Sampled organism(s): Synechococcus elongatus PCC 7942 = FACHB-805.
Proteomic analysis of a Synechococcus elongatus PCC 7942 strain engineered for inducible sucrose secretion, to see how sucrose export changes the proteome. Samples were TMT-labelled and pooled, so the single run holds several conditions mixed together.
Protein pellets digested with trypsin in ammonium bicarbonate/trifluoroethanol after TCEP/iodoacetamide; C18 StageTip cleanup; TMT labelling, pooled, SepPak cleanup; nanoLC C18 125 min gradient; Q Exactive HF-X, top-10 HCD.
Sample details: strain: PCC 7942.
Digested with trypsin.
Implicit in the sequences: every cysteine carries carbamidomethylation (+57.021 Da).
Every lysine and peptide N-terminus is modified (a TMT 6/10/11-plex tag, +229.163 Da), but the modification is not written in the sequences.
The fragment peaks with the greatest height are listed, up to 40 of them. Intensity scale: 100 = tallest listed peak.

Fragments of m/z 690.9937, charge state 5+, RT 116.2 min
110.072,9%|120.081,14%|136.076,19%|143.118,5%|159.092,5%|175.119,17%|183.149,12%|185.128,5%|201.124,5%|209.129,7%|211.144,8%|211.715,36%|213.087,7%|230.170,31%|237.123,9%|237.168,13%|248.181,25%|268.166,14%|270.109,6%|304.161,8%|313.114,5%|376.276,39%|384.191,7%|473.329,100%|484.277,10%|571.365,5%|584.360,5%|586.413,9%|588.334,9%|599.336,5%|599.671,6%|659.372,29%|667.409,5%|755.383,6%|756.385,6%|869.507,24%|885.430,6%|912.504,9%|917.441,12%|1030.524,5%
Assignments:
mz,ion
376.276,y1 +K
473.329,y2 +P
237.168,y2++
586.413,y3 +I
588.334,b3 +WTA
659.372,b4 +A
869.507,b6 +PL
183.149,internal PL-CO
185.128,internal LA
201.124,internal SI
211.144,internal PL
213.087,internal PD
268.166,internal PLG
270.109,internal GPD
136.076,immonium Y
159.092,immonium W
230.170,cleaved tag
Suggested sequence: WTAAPLPLGYLGPDLADSAIAVNESIIPK (prob. 60%); else other (prob. 40%)
Measured neutral mass: 3449.932 Da